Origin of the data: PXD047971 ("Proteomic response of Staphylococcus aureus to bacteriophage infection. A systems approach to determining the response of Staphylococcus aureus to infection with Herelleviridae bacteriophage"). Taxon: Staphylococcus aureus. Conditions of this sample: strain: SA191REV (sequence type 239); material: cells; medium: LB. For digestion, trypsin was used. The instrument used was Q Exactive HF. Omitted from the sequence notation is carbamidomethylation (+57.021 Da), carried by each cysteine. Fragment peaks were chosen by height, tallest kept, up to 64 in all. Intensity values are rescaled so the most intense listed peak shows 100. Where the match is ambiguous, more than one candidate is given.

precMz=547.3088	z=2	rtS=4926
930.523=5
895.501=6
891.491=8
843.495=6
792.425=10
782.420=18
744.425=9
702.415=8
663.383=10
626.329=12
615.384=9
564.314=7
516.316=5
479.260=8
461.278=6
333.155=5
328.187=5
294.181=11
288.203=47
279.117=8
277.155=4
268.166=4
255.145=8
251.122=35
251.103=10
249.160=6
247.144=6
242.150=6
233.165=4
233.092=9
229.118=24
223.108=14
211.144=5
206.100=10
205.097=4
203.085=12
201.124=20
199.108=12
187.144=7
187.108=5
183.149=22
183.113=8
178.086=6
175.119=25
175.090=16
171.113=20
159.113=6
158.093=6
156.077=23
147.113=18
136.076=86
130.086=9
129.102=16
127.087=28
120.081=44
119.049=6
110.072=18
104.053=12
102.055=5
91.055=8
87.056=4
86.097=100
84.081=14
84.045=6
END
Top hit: TPIGVFGGAFK
Reliability: probable, 90%
Modifications: none; Formula: C53H80N12O13; Mass error: +5.7 ppm; Cleavages seen: 6 of 10; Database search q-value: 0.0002; Protein's organism: Staphylococcus aureus
Ion assignments: 84.081: immonium K-NH3, 86.097: immonium L/I, 120.081: immonium F, 129.102: y(1)-H2O, 130.086: y(1)-NH3, 147.113: y(1), 171.113: a(2), 199.108: b(2), 268.166: internal-PIG, 277.155: y(2)-NH3, 294.181: y(2), 333.155: internal-FGGA, 479.260: y(5), 626.329: y(6), 782.420: y(8), 895.501: y(9)